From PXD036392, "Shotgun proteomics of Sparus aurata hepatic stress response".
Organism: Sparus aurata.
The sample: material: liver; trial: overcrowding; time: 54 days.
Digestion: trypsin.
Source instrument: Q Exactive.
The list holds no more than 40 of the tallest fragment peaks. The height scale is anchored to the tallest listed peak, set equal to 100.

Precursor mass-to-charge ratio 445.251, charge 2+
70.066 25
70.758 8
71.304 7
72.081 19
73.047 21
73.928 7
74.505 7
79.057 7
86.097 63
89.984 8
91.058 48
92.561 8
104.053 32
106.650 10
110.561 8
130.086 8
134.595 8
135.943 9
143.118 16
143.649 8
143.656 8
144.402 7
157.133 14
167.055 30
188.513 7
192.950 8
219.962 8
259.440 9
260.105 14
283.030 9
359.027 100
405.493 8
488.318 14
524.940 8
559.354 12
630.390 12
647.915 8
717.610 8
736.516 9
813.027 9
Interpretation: AGMAAVTLR
Certainty: 90%
Close rivals: nothing close
Modified residues: none
Chemical formula: C37H68N12O11S
Monoisotopic mass: 888.4851 Da
Cleavages seen: 3 of 8
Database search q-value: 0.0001
Species: Sparus aurata
Observed mass: 888.487 Da
Interpreted peaks: [(488.32, "y4"), (559.35, "y5"), (630.39, "y6"), (260.11, "b3"), (72.08, "immonium V"), (86.10, "immonium L/I"), (104.05, "immonium M")]